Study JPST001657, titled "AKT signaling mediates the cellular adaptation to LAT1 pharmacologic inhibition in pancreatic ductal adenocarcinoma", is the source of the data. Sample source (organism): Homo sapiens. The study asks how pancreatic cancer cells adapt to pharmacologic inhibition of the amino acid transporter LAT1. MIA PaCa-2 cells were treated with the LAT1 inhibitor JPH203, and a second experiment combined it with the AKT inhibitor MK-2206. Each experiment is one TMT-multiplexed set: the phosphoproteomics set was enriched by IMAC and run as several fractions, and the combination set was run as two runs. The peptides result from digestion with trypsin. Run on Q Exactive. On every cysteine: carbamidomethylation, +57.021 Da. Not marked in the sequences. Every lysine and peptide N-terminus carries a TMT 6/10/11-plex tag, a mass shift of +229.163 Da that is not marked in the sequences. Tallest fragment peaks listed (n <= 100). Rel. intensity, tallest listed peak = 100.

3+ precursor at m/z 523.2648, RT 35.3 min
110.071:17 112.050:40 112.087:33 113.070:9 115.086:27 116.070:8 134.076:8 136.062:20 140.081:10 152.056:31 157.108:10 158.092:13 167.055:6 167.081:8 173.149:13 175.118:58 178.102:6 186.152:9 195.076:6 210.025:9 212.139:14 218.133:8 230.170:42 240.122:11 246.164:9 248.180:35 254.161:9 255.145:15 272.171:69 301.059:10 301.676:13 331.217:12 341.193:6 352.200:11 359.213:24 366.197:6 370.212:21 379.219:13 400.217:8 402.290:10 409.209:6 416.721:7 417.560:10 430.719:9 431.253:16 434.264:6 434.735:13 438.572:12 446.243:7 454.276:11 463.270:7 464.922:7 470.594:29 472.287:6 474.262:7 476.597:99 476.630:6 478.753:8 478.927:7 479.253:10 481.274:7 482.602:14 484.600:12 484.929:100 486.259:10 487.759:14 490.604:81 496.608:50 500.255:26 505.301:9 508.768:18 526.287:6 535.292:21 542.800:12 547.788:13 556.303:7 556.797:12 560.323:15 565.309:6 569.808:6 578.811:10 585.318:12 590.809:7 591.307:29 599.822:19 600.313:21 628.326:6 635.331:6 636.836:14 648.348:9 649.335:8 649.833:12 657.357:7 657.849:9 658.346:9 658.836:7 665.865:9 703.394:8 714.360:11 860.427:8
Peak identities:
imm(R-NH3) 112.09
y1-H2O 157.11
y1-NH3 158.09
y1 175.12
whole tag 230.17
y2-H2O 254.16
y2-NH3 255.15
y2 272.17
b3 2+ 301.68
a1 331.22
y3-H3PO4 341.19
b1 359.21
b4 2+ 366.20
y6-H3PO4 2+ 370.21
b5 2+ 430.72
y7-H3PO4 2+ 434.74
b2 446.24
y4-H3PO4 454.28
parent-H3PO4 3+ 490.60
b6-NH3 2+ 500.26
b6 2+ 508.77
b7-H2O 2+ 556.30
b7-NH3 2+ 556.80
b7 2+ 565.31
b3-NH3 585.32
b8-H3PO4 2+ 599.82
b9-H3PO4 2+ 648.35
b4-NH3 714.36
b5 860.43
Top hit: ESREERLS[Phospho]PR
Confidence: 0.99
PTMs: phosphorylation on S8
Elemental formula: C58[13C]4H108N20[15N]O24P
Share of listed intensity explained: 36%
Cleavages seen: 9 of 9
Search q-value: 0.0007